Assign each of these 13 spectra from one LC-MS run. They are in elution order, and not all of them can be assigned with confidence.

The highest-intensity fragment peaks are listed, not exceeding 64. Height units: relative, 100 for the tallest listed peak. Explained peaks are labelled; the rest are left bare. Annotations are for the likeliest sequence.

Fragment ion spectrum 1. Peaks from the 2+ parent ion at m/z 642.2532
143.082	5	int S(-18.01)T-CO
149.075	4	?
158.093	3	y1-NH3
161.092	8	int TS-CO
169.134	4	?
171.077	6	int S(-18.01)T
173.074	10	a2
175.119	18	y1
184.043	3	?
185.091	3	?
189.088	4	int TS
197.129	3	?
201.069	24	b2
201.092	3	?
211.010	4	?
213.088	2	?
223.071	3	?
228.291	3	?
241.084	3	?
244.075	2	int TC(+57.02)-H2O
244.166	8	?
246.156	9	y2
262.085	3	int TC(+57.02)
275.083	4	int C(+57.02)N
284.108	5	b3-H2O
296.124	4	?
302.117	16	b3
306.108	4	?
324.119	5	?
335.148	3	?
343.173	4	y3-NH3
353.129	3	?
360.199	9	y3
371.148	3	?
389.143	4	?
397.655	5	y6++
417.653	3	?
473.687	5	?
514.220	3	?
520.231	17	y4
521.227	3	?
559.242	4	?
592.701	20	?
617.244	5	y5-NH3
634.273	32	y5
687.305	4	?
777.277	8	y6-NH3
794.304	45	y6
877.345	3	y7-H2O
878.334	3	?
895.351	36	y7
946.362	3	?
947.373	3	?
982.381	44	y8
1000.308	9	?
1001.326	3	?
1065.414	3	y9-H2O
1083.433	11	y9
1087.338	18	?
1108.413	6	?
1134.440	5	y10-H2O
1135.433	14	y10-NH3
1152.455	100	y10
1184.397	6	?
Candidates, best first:
* MS(-18.01)TSTC(+57.02)NC(+57.02)NAR: 90%
Elemental formula: C46H78N18O19S3; Error: +5.1 ppm; Matched intensity: 74%; Order not shown by the fragments: none

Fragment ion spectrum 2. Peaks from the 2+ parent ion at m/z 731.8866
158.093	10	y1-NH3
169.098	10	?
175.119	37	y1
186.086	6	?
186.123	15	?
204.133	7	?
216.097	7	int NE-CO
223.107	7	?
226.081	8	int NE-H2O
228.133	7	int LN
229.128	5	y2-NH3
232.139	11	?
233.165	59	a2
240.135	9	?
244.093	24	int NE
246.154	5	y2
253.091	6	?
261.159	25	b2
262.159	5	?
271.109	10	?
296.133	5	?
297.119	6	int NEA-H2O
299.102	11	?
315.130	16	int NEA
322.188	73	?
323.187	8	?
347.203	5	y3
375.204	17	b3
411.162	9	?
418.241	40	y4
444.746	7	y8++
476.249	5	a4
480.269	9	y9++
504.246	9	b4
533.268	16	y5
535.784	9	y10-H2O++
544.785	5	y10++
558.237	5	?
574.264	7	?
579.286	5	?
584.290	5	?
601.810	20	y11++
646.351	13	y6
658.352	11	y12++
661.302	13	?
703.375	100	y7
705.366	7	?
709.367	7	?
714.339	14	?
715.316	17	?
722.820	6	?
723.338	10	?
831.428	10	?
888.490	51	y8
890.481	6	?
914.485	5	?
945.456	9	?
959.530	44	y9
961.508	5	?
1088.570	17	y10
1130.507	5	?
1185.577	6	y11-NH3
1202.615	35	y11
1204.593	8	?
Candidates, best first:
* FLNEAK(+57.02)GLDATAR: 75%

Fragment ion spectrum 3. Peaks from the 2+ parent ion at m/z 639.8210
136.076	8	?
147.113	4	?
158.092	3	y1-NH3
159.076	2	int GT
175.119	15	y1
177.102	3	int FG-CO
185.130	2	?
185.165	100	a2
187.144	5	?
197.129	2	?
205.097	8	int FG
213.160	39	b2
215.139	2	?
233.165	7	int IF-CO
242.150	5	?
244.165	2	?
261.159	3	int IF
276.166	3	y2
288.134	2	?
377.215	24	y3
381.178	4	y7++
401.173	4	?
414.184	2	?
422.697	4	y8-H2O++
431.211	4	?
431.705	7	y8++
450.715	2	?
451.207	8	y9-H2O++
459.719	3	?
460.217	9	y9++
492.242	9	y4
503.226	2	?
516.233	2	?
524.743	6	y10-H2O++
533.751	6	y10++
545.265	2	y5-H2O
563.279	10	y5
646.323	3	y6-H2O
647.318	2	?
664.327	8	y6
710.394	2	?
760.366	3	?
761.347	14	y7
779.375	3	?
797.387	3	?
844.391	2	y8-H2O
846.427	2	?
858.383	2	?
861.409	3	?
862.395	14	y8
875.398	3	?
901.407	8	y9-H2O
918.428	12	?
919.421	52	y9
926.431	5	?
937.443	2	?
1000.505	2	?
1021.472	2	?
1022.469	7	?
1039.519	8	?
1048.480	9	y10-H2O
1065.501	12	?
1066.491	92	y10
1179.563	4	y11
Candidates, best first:
* VIFGTN(-17.03)TADTTR: 75%

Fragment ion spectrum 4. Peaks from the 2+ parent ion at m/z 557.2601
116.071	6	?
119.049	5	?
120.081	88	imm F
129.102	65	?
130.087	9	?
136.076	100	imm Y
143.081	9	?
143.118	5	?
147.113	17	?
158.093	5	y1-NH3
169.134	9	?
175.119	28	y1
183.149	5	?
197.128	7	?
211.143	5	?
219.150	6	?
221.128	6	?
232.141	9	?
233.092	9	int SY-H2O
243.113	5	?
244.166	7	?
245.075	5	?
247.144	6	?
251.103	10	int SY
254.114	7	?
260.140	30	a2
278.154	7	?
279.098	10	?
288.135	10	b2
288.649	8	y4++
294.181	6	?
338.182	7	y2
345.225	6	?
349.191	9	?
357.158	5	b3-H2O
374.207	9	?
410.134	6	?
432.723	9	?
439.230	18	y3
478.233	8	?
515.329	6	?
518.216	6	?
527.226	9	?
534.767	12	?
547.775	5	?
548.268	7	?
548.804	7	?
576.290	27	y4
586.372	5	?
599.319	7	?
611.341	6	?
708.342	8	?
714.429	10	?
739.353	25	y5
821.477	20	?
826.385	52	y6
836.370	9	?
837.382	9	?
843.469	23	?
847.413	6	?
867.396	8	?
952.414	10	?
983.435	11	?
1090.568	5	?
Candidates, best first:
* (+26.02)-NFSYHTYR: 85%
Error: +1.5 ppm; Matched intensity: 48%; Order not shown by the fragments: N1-F2

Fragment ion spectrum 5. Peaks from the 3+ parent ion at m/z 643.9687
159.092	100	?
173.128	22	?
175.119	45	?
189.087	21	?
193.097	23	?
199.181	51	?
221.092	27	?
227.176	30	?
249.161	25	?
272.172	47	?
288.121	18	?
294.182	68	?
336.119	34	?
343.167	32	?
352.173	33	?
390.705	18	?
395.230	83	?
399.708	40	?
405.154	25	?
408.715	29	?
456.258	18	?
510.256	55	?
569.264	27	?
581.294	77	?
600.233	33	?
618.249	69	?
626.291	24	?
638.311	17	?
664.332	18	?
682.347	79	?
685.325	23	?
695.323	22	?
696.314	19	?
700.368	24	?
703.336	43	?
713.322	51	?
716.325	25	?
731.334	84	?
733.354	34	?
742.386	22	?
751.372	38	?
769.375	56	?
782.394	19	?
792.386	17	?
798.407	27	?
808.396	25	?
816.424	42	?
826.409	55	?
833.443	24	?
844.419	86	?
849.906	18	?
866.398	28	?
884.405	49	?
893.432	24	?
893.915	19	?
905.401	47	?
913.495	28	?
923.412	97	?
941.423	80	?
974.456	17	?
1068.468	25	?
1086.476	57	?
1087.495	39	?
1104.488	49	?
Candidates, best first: no peptide assigned

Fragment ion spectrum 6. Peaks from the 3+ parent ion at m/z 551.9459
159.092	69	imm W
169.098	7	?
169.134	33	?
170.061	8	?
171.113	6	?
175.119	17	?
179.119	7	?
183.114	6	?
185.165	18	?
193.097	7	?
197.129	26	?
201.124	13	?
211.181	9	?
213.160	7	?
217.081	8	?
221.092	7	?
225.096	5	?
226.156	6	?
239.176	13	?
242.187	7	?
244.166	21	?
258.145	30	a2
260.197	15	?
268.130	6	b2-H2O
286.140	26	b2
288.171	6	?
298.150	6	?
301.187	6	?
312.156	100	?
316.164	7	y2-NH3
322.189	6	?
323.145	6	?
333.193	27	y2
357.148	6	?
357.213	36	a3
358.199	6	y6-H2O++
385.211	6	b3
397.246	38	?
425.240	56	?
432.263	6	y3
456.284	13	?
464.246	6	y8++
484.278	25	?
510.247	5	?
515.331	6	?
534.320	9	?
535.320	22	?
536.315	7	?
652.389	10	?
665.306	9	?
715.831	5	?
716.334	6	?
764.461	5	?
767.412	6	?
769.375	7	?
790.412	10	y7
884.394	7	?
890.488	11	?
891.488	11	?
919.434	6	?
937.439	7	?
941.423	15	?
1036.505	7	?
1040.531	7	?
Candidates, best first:
* K(+27.99)EVDINHGDSVVWK: 40%

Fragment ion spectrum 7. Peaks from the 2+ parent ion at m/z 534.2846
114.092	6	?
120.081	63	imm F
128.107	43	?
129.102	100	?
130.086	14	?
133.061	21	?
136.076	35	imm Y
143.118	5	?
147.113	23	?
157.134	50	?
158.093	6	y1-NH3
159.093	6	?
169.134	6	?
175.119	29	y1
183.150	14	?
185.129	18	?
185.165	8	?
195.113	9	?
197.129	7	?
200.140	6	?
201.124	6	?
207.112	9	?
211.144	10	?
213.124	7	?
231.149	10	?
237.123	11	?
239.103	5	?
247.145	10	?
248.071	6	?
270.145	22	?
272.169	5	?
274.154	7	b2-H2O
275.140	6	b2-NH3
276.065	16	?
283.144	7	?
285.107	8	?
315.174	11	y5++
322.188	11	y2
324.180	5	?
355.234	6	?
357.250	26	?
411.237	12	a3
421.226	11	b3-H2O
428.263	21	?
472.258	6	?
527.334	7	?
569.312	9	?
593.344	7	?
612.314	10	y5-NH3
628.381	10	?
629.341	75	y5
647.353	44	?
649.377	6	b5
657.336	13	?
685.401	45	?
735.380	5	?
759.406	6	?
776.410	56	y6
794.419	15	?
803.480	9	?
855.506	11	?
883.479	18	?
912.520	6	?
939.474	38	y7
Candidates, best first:
* KYFPLN(-17.03)FR: 90%
Elemental formula: C54H74N12O11; Error: -5.0 ppm; Matched intensity: 34%; Order not shown by the fragments: P4-L5

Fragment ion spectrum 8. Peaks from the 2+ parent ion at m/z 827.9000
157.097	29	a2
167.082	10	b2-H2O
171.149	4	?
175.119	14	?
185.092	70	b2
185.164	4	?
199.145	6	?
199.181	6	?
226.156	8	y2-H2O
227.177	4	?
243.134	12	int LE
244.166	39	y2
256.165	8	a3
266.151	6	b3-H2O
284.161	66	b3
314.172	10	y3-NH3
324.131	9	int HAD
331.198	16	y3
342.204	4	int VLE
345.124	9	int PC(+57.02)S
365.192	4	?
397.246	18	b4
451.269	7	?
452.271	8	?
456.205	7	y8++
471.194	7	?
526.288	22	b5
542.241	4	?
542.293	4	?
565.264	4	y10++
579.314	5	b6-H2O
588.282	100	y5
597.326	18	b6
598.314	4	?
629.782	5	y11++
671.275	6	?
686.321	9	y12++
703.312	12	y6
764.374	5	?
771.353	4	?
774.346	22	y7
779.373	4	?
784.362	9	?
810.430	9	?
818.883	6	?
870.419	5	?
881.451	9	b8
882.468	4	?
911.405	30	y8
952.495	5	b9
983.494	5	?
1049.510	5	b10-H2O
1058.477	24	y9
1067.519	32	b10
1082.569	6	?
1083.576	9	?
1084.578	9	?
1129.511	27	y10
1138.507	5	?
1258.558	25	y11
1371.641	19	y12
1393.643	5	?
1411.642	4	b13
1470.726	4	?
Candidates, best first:
* (+42.01)-AAVLEAFHADPC(+57.02)SPK: 80%

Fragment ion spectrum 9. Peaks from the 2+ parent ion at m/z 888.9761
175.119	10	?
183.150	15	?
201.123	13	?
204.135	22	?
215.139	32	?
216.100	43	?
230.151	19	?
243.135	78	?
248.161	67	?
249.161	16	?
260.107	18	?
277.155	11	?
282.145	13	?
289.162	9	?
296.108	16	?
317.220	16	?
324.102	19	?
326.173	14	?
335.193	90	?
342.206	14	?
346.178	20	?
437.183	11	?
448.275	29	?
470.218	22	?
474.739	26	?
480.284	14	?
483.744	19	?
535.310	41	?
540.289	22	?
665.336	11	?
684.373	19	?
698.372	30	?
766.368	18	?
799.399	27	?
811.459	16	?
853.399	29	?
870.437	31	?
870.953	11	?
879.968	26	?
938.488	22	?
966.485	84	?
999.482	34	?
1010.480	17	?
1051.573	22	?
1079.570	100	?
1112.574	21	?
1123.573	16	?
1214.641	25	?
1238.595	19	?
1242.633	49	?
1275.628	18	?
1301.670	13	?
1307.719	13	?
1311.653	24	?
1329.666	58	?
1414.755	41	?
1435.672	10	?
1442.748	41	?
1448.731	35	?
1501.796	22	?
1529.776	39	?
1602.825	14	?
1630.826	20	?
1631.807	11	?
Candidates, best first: none found

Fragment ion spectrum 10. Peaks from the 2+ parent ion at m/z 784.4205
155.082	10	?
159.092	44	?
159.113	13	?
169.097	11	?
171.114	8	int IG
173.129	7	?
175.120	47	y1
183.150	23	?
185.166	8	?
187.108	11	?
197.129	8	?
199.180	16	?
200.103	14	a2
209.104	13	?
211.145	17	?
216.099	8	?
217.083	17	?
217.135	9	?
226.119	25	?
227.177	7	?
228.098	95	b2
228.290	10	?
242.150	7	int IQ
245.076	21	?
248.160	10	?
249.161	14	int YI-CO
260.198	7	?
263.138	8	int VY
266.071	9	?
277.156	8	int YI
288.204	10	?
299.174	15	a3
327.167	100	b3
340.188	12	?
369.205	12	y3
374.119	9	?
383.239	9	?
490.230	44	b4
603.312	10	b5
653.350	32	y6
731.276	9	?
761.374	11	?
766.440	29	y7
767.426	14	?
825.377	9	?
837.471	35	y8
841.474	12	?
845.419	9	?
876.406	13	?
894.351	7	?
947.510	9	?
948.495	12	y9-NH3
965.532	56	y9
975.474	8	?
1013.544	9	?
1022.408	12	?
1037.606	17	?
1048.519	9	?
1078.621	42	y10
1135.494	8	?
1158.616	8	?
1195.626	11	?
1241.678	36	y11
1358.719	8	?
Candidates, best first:
* (+27.99)-AQVYIQAIGNLGHR: 90%
Elemental formula: C69H110N22O20; Error: -0.1 ppm; Matched intensity: 54%; Order not shown by the fragments: A1-Q2, G9-L11, G12-H13

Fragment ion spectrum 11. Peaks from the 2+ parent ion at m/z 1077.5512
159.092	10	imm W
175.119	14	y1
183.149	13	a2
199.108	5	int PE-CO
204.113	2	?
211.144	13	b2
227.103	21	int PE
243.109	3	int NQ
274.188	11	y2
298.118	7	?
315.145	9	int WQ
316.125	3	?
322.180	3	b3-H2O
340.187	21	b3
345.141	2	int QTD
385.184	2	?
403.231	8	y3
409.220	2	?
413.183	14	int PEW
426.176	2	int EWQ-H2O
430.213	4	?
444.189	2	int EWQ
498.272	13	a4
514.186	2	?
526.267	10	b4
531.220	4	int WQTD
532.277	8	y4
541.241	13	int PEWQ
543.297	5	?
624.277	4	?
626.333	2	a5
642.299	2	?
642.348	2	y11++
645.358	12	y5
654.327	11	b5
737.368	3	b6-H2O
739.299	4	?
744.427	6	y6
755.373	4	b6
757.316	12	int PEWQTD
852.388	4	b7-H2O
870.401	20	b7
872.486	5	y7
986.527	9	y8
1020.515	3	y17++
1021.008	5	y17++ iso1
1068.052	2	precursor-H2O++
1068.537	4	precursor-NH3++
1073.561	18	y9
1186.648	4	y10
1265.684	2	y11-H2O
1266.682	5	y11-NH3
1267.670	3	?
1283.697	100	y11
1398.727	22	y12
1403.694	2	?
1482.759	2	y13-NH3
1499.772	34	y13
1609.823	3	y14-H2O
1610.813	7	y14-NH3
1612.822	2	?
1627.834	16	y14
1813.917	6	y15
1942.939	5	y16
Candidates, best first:
* LPEWQTDPLSNQVLEEVR with an M+1 precursor: 99%
Elemental formula: C95H149N25O32; Matched intensity: 92%; Protein: Uncharacterized protein (A0A8R1WLT4); Residues: 378-395; Order not shown by the fragments: none

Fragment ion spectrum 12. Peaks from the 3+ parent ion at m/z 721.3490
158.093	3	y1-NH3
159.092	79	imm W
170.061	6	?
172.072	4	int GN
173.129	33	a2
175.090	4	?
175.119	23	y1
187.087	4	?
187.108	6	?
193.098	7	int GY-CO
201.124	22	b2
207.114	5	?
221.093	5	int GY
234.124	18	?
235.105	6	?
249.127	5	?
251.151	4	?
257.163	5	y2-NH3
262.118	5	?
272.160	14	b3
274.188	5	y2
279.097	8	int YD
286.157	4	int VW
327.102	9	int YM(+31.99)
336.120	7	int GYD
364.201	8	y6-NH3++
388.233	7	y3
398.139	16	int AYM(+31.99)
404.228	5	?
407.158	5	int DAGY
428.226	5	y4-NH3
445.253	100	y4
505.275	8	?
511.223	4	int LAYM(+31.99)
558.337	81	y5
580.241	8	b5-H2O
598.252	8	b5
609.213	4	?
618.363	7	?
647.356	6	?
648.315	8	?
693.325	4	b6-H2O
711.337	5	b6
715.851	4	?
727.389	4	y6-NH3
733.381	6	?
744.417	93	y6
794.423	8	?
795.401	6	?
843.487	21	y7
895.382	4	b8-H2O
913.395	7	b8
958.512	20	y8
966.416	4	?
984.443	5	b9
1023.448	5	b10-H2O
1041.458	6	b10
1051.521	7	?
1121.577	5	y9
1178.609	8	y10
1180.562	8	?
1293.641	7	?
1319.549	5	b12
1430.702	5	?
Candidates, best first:
* SLAYM(+31.99)LSDAGYDVWLGNVR: 90%
Elemental formula: C96H144N24O31S; Error: +4.7 ppm; Matched intensity: 81%; Protein: Egg-specific protein (693022, Q17219); Residues: 257-275; Order not shown by the fragments: S1-L2, Y4-M5, S7-D8

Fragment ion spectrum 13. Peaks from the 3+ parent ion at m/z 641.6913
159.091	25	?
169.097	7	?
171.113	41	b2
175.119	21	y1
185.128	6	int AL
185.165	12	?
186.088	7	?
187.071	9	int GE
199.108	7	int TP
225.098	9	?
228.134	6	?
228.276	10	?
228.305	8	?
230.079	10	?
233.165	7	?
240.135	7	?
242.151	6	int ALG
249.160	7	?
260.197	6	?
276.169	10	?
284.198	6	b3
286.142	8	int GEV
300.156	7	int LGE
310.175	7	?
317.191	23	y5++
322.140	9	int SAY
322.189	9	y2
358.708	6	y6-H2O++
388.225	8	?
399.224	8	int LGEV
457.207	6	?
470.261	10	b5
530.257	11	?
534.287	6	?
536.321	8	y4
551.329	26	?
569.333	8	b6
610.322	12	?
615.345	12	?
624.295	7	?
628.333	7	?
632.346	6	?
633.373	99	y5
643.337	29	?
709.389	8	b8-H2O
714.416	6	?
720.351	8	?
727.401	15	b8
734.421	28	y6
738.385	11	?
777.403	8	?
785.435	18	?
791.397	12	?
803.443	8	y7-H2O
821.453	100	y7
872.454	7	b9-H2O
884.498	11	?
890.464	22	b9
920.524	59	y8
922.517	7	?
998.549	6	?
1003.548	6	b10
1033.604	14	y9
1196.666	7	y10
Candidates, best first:
* VALGEVSAYIVSTPTIFR: 75%

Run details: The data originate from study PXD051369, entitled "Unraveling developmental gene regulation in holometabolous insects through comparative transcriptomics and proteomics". Sample origin: Bombyx mori. Digestion: trypsin. Run on Orbitrap Exploris 480, fragmented with HCD.